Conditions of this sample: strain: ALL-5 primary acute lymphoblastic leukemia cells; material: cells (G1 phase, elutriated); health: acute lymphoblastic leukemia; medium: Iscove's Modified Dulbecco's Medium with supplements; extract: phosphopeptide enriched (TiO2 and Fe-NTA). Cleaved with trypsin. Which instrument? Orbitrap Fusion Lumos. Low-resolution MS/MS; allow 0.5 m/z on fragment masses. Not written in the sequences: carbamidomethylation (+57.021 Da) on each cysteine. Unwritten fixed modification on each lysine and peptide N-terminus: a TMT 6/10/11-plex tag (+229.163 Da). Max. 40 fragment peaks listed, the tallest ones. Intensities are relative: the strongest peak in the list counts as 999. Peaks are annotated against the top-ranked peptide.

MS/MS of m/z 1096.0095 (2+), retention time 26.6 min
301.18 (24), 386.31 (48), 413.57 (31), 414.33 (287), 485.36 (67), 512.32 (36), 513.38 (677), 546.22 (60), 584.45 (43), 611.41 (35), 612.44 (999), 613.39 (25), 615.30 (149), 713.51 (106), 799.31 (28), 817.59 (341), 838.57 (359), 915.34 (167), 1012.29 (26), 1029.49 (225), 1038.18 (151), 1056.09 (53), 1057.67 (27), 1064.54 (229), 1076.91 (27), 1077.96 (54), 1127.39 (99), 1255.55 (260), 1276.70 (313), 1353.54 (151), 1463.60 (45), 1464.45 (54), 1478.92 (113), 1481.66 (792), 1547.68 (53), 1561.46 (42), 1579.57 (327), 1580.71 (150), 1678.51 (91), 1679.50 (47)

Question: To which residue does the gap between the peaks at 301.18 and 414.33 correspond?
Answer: Gap 113.15: leucine or isoleucine (L/I), residue mass 113.08.

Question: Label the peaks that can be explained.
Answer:
ion	m/z
y4	546.22
y7 +SDS(ph)	915.34
y9 +PD	1127.39
y11 +PE	1353.54
y13 +PE	1579.57
y14 +V	1678.51
b1 +A	301.18
b2 +L	414.33
b3 +V	513.38
b4 +V	612.44
b6 +PE	838.57
b8 +PE	1064.54
b10 +PD	1276.70
b12 +SD	1478.92
y5-H3PO4	615.30
y8-H2O	1012.29
y9-H3PO4	1029.49
y11-H3PO4	1255.55
y12-H2O	1464.45
y13-H3PO4	1481.66
y13-H2O	1561.46
b13-H3PO4	1547.68
a2	386.31
a3	485.36
a4	584.45
b4 iso1	613.39
y14 iso1	1679.50

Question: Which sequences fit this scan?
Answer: {"ALVVPEPEPDSDS(ph)NQER": "99%"}